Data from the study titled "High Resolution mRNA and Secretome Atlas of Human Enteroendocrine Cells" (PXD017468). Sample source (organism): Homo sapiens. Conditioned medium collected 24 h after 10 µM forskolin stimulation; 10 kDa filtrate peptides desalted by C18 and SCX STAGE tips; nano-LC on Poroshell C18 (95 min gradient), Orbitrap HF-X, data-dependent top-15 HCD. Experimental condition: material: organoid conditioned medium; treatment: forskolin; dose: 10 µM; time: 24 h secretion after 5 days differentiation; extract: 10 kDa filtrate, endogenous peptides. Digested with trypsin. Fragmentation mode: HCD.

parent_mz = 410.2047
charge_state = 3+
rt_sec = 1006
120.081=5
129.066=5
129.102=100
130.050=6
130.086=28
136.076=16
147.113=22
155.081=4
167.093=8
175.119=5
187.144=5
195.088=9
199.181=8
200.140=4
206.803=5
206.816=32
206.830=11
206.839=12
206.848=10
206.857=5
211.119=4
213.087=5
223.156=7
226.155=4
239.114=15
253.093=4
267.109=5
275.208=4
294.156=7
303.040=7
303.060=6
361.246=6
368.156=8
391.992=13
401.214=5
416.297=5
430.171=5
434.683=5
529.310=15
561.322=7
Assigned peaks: {"y1-H2O": 129.102, "y1-NH3": 130.086, "y1": 147.113, "immonium Y": 136.076, "b2": 239.114, "b3": 368.156, "y5": 561.322, "y3": 361.246, "b7++": 434.683, "int HEY": 430.171, "a2": 211.119}
Proposed peptide: THEYHAETIK
Conf.: high, 99%
Modifications: none
Chemical formula: C54H81N15O18
Explained intensity: 50%
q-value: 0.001
Protein: Pyruvate kinase PKM (PKM, P14618)
Peptide ends: one end was not made by the enzyme
Order taken from the database: T1-H2, Y4-H5, A6-E7, T8-I9